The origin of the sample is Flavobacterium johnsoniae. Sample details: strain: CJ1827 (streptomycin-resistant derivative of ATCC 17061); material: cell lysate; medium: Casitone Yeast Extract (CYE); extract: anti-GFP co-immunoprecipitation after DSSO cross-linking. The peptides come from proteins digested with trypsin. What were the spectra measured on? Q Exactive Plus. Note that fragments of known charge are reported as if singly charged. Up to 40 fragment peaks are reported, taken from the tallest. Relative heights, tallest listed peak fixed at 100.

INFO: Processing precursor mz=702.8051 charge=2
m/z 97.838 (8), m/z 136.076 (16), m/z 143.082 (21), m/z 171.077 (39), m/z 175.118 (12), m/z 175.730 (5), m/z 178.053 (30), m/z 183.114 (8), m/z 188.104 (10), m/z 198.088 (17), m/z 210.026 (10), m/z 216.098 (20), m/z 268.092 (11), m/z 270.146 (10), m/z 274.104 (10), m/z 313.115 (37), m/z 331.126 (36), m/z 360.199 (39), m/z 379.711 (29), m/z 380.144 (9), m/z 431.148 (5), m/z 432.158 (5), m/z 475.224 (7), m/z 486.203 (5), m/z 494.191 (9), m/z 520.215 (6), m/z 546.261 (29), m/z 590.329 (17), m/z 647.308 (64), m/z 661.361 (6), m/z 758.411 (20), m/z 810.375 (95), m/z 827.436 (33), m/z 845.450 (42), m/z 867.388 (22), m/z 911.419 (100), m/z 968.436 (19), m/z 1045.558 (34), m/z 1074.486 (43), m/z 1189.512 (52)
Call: [Carbamidomethyl]-GTDYTYTADGQR
Reliability: 0.70
Matched peaks: immonium Y at 136.076, y1 at 175.118, a2 at 188.104, b2-H2O at 198.088, b2 at 216.098, b3-H2O at 313.115, b3 at 331.126, y3 at 360.199, internal TDY at 380.144, y4 at 475.224, b4 at 494.191, y5 at 546.261, y6 at 647.308, y7 at 810.375, y8 at 911.419, y9 at 1074.486, y10 at 1189.512